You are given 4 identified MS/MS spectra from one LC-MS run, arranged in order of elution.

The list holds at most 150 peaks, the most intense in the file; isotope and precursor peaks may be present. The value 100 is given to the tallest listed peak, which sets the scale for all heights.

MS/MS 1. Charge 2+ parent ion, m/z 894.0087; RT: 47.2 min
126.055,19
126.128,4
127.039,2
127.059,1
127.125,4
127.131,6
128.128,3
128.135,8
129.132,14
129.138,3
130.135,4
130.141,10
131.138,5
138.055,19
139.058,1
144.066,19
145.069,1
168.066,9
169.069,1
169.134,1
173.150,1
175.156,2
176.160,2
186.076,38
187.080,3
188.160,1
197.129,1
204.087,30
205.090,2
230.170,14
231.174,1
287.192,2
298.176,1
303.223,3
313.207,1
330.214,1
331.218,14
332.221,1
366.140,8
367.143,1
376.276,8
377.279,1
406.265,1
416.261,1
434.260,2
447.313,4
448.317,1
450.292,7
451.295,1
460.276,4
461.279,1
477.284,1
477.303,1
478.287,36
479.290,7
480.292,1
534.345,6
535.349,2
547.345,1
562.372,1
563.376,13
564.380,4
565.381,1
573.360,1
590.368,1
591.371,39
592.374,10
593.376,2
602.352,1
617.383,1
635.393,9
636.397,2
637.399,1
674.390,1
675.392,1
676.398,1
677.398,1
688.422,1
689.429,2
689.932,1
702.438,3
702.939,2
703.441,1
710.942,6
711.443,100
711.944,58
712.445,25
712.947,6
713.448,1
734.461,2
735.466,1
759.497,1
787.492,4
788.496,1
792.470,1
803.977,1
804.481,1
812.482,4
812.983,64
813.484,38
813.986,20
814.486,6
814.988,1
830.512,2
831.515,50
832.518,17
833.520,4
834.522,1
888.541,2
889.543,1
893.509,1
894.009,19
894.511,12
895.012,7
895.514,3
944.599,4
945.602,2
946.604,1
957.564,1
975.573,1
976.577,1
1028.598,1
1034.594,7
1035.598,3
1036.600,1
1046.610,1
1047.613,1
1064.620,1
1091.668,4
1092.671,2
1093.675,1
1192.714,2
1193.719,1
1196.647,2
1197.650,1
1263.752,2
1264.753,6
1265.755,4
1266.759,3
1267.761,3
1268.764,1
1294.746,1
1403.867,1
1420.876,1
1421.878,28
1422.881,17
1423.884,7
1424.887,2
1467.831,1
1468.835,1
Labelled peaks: y1 +K(tmt) at 376.28, y2 +A at 447.31, y3 +S at 534.35, y4 +T at 635.39, y5 +V at 734.46, y6 +P at 831.52, y7 +I at 944.60, y8 +F at 1091.67, b1 +(tmt)-T at 331.22, b2 +F at 478.29, b3 +I at 591.37, b4 +P at 688.42, b5 +V at 787.49, b6 +T at 888.54, b7 +S at 975.57, b8 +A at 1046.61, y4-H2O at 617.38, b2-H2O at 460.28, a1 at 303.22, a2 at 450.29, a3 at 563.38, a5 at 759.50, oxonium HexNAc fragment at 138.06, oxonium HexNAc fragment at 144.07, oxonium HexNAc-2H2O at 168.07, oxonium HexNAc-H2O at 186.08, oxonium HexNAc at 204.09, oxonium HexHexNAc at 366.14, Y0²⁺ at 711.44, Y1²⁺ at 812.98, Y0 at 1421.88, parent²⁺ at 894.01, PV-CO internal at 169.13, PV internal at 197.13, PVT internal at 298.18, whole tag at 230.17, reporter at 126.13, reporter at 127.13, reporter at 127.13, reporter at 128.13, reporter at 128.14, reporter at 129.13, reporter at 129.14, reporter at 130.14, reporter at 130.14, reporter at 131.14, oxonium HexNAc fragment M+1 at 139.06, oxonium HexNAc fragment M+1 at 145.07, oxonium HexNAc-2H2O M+1 at 169.07, oxonium HexNAc-H2O M+1 at 187.08, oxonium HexNAc M+1 at 205.09, whole tag M+1 at 231.17, b1 M+1 at 332.22, oxonium HexHexNAc M+1 at 367.14, y1 M+1 at 377.28, y2 M+1 at 448.32, a2 M+1 at 451.30, b2-H2O M+1 at 461.28, b2 M+1 at 479.29, b2 M+2 at 480.29, y3 M+1 at 535.35, a3 M+1 at 564.38, a3 M+2 at 565.38, b3 M+1 at 592.37, b3 M+2 at 593.38, y4 M+1 at 636.40, y4 M+2 at 637.40, Y0²⁺ M+1 at 711.94, Y0²⁺ M+2 at 712.45, Y0²⁺ M+3 at 712.95, y5 M+1 at 735.47, b5 M+1 at 788.50, Y1²⁺ M+1 at 813.48, Y1²⁺ M+2 at 813.99, Y1²⁺ M+3 at 814.49, y6 M+1 at 832.52, y6 M+2 at 833.52, y6 M+3 at 834.52, b6 M+1 at 889.54, parent²⁺ M+1 at 894.51, parent²⁺ M+2 at 895.01, parent²⁺ M+3 at 895.51, y7 M+1 at 945.60, y7 M+2 at 946.60, b7 M+1 at 976.58, b8 M+1 at 1047.61, y8 M+1 at 1092.67, y8 M+2 at 1093.68, Y0 M+1 at 1422.88, Y0 M+2 at 1423.88, Y0 M+3 at 1424.89
Best hit: (tmt)-TFIPVTSAK(tmt) plus O-linked sugar of composition HexNAc1Hex1 (+365.132 Da), site not determined, very likely, 90%

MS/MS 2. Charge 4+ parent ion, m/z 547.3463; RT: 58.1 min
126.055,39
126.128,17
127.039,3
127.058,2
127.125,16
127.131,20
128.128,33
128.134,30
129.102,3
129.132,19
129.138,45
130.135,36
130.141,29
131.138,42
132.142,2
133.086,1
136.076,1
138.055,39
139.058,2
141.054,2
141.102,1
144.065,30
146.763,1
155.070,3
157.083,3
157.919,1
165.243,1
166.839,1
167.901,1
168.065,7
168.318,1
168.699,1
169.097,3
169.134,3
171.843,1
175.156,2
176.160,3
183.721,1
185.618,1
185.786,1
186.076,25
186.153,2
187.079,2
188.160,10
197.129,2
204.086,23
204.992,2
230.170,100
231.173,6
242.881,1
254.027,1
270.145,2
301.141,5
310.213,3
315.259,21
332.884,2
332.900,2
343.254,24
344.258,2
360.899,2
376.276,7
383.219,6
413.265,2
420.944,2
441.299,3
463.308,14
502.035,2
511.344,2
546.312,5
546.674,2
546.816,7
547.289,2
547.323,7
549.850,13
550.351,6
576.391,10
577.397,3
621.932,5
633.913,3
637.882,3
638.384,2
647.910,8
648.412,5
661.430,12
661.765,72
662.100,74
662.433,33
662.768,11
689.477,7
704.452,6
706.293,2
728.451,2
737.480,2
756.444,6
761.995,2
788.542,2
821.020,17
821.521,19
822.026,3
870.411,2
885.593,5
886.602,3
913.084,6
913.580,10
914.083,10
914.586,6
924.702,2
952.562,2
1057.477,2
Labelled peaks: y1 +K(tmt) at 376.28, y2 +S at 463.31, y3 +L at 576.39, y4 +L at 689.48, y5 +V at 788.54, y6 +P at 885.59, y7²⁺ +K(tmt) at 621.93, y11²⁺ at 821.02, b1 +(tmt)-L at 343.25, b3 +PA at 511.34, b6²⁺ +TEK(tmt) at 549.85, b8²⁺ +PV at 647.91, b9²⁺ +L at 704.45, a1 at 315.26, oxonium HexNAc fragment at 138.06, oxonium HexNAc fragment at 144.07, oxonium HexNAc-2H2O at 168.07, oxonium HexNAc-H2O at 186.08, oxonium HexNAc at 204.09, Y0³⁺ at 661.77, PA-CO internal at 141.10, PA internal at 169.10, PV-CO internal at 169.13, PV internal at 197.13, PAT internal at 270.15, PVL internal at 310.21, PATEK(tmt) internal at 756.44, whole tag at 230.17, reporter at 126.13, reporter at 127.13, reporter at 127.13, reporter at 128.13, reporter at 128.13, reporter at 129.13, reporter at 129.14, reporter at 130.14, reporter at 130.14, reporter at 131.14, reporter M+1 at 132.14, oxonium HexNAc fragment M+1 at 139.06, oxonium HexNAc-H2O M+1 at 187.08, whole tag M+1 at 231.17, b1 M+1 at 344.26, b6²⁺ M+1 at 550.35, y3 M+1 at 577.40, b8²⁺ M+1 at 648.41, Y0³⁺ M+1 at 662.10, Y0³⁺ M+2 at 662.43, Y0³⁺ M+3 at 662.77, y11²⁺ M+1 at 821.52, y11²⁺ M+2 at 822.03, y6 M+1 at 886.60
Best hit: (tmt)-LPATEK(tmt)PVLLSK(tmt) plus O-linked sugar of composition HexNAc1 (+203.079 Da), site not determined, very likely, 90%

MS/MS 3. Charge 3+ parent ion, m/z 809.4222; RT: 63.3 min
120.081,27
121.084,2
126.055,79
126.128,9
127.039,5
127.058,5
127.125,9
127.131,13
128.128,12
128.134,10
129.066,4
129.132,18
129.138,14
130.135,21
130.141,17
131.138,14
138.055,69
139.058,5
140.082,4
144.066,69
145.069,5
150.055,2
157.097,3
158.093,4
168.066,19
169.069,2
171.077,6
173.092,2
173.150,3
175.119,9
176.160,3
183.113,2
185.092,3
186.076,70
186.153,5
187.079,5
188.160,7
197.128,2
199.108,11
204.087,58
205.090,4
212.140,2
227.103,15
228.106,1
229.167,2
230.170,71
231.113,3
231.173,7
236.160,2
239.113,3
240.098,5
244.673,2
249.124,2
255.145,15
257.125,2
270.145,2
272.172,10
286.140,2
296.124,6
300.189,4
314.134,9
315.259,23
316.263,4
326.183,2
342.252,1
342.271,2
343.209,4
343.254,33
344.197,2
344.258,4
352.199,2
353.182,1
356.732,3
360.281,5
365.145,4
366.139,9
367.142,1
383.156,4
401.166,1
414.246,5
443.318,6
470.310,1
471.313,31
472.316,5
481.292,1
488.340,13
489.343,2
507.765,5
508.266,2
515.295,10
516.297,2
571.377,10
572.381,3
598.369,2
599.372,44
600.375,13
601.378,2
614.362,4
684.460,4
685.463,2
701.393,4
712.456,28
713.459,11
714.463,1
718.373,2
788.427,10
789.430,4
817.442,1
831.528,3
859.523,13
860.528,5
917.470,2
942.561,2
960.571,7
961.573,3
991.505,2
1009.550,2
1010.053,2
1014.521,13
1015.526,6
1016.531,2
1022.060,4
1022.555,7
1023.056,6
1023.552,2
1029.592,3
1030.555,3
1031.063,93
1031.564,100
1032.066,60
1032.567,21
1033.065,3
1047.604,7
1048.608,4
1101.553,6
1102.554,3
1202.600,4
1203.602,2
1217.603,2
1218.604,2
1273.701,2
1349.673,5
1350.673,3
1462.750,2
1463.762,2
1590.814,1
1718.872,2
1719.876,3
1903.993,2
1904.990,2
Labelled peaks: y1 +R at 175.12, y2 +P at 272.17, y3 +A at 343.21, y4 +A at 414.25, y5 +T at 515.30, y6 +V at 614.36, y7 +S at 701.39, y8 +S at 788.43, y9 +E at 917.47, y10 +P at 1014.52, y10²⁺ at 507.77, y11 +S at 1101.55, y12 +T at 1202.60, y13 +F at 1349.67, y14 +L at 1462.75, y15 +Q at 1590.81, y16 +Q at 1718.87, b1 +(tmt)-I at 343.25, b2 +Q at 471.31, b3 +Q at 599.37, b4 +L at 712.46, b5 +F at 859.52, b6 +T at 960.57, b7 +S at 1047.60, b9 +PE at 1273.70, y1-NH3 at 158.09, y2-NH3 at 255.15, y3-NH3 at 326.18, b6-H2O at 942.56, b7-H2O at 1029.59, a1 at 315.26, a2 at 443.32, a3 at 571.38, a4 at 684.46, a5 at 831.53, oxonium HexNAc fragment at 138.06, oxonium HexNAc fragment at 144.07, oxonium HexNAc-2H2O at 168.07, oxonium HexNAc-H2O at 186.08, oxonium HexNAc at 204.09, oxonium HexHexNAc at 366.14, Y0²⁺ at 1031.06, SP-CO internal at 157.10, TA internal at 173.09, SP internal at 185.09, PE-CO internal at 199.11, PE internal at 227.10, FT-H2O internal at 231.11, FT internal at 249.12, QQ internal at 257.13, TSP internal at 286.14, SPE-H2O internal at 296.12, SPE internal at 314.13, SPES internal at 401.17, F immonium at 120.08, whole tag at 230.17, reporter at 126.13, reporter at 127.13, reporter at 127.13, reporter at 128.13, reporter at 128.13, reporter at 129.13, reporter at 129.14, reporter at 130.14, reporter at 130.14, reporter at 131.14, F immonium M+1 at 121.08, oxonium HexNAc fragment M+1 at 139.06, oxonium HexNAc fragment M+1 at 145.07, oxonium HexNAc-2H2O M+1 at 169.07, oxonium HexNAc-H2O M+1 at 187.08, oxonium HexNAc M+1 at 205.09, PE internal M+1 at 228.11, whole tag M+1 at 231.17, a1 M+1 at 316.26, b1 M+1 at 344.26, oxonium HexHexNAc M+1 at 367.14, b2 M+1 at 472.32, y10²⁺ M+1 at 508.27, y5 M+1 at 516.30, a3 M+1 at 572.38, b3 M+1 at 600.38, b3 M+2 at 601.38, a4 M+1 at 685.46, b4 M+1 at 713.46, b4 M+2 at 714.46, y8 M+1 at 789.43, b5 M+1 at 860.53, b6 M+1 at 961.57, y10 M+1 at 1015.53, y10 M+2 at 1016.53, Y0²⁺ M+1 at 1031.56, Y0²⁺ M+2 at 1032.07, Y0²⁺ M+3 at 1032.57, b7 M+1 at 1048.61, y11 M+1 at 1102.55, y12 M+1 at 1203.60, y13 M+1 at 1350.67, y14 M+1 at 1463.76, y16 M+1 at 1719.88
Best hit: (tmt)-IQQLFTSPESSVTAAPR with O-linked sugar of composition HexNAc1Hex1 (+365.132 Da); the site is not settled, very likely, 90%

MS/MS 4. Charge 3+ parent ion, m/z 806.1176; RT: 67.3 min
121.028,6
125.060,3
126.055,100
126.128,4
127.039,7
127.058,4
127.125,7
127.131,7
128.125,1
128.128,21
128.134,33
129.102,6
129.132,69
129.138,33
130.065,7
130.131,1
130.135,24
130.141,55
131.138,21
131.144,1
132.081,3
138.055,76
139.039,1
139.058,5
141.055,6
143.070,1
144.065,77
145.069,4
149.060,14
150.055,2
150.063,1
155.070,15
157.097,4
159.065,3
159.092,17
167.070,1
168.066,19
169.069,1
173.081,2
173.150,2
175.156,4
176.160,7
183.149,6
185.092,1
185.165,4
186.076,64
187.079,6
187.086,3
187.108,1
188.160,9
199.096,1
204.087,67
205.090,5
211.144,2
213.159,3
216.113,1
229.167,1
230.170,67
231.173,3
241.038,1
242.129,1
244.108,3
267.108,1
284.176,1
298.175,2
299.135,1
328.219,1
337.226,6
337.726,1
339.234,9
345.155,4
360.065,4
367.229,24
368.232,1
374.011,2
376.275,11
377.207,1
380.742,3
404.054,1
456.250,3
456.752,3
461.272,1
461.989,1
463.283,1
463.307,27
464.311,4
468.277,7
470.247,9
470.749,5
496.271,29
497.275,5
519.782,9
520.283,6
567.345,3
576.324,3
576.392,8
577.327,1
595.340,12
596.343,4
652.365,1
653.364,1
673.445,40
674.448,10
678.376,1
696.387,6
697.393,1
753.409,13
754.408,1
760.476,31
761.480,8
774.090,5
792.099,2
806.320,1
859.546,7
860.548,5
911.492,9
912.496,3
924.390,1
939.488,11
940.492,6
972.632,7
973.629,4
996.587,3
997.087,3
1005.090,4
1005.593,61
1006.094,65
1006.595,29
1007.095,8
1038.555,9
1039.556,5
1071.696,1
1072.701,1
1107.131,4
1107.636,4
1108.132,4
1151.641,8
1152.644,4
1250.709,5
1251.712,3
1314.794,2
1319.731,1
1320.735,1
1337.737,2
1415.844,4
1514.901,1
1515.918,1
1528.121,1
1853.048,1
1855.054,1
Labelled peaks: y1 +K(tmt) at 376.28, y2 +S at 463.31, y3 +L at 576.39, y4 +P at 673.45, y4²⁺ at 337.23, y5 +S at 760.48, y5²⁺ at 380.74, y6 +V at 859.55, y7 +L at 972.63, y8 +V at 1071.70, y10 +GW at 1314.79, y11 +T at 1415.84, y12 +V at 1514.90, b1 +(tmt)-H at 367.23, b2 +E at 496.27, b3 +V at 595.34, b3²⁺ at 298.18, b4 +T at 696.39, b5 +G at 753.41, b5²⁺ at 377.21, b6 +W at 939.49, b6²⁺ at 470.25, b7 +V at 1038.56, b7²⁺ at 519.78, b8 +L at 1151.64, b8²⁺ at 576.32, b9 +V at 1250.71, b10 +S at 1337.74, y4-H2O²⁺ at 328.22, b4-H2O at 678.38, b10-H2O at 1319.73, a1 at 339.23, a2 at 468.28, a3 at 567.35, a6 at 911.49, oxonium HexNAc fragment at 138.06, oxonium HexNAc fragment at 144.07, oxonium HexNAc-2H2O at 168.07, oxonium HexNAc-H2O at 186.08, oxonium HexNAc at 204.09, Y0²⁺ at 1005.59, Y1²⁺ at 1107.13, SP-CO internal at 157.10, PL-CO internal at 183.15, SP internal at 185.09, VL-CO internal at 185.17, VS internal at 187.11, PL internal at 211.14, VL internal at 213.16, GW-CO internal at 216.11, GW internal at 244.11, TGW internal at 345.16, W immonium at 159.09, whole tag at 230.17, reporter at 126.13, reporter at 127.13, reporter at 127.13, reporter at 128.13, reporter at 128.13, reporter at 128.13, reporter at 129.13, reporter at 129.14, reporter at 130.13, reporter at 130.14, reporter at 130.14, reporter at 131.14, reporter at 131.14, oxonium HexNAc fragment M+1 at 139.06, oxonium HexNAc fragment M+1 at 145.07, oxonium HexNAc-2H2O M+1 at 169.07, oxonium HexNAc-H2O M+1 at 187.08, oxonium HexNAc M+1 at 205.09, whole tag M+1 at 231.17, y4²⁺ M+1 at 337.73, b1 M+1 at 368.23, y2 M+1 at 464.31, b6²⁺ M+1 at 470.75, b2 M+1 at 497.28, b7²⁺ M+1 at 520.28, b3 M+1 at 596.34, y4 M+1 at 674.45, b4 M+1 at 697.39, b5 M+1 at 754.41, y5 M+1 at 761.48, y6 M+1 at 860.55, a6 M+1 at 912.50, b6 M+1 at 940.49, y7 M+1 at 973.63, Y0²⁺ M+1 at 1006.09, Y0²⁺ M+2 at 1006.60, Y0²⁺ M+3 at 1007.10, b7 M+1 at 1039.56, y8 M+1 at 1072.70, Y1²⁺ M+1 at 1107.64, Y1²⁺ M+2 at 1108.13, b8 M+1 at 1152.64, b9 M+1 at 1251.71, b10-H2O M+1 at 1320.74
Best hit: (tmt)-HEVTGWVLVSPLSK(tmt), carrying O-linked sugar of composition HexNAc2 (+406.159 Da) at an undetermined site, very likely, 90%

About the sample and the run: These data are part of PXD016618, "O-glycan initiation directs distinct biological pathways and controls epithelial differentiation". Sample species: Homo sapiens. Conditions of this sample: run type: fraction series; strain: HaCaT; material: keratinocyte cell line; extract: Jacalin lectin enriched desialylated O-glycopeptides; method: TMT10plex, Orbitrap Fusion, HCD/ETD; mixed conditions: wild type, GALNT1 knockout, GALNT2 knockout, GALNT3 knockout (three clones each); fraction: high pH fraction 7. Protein digestion was performed with trypsin.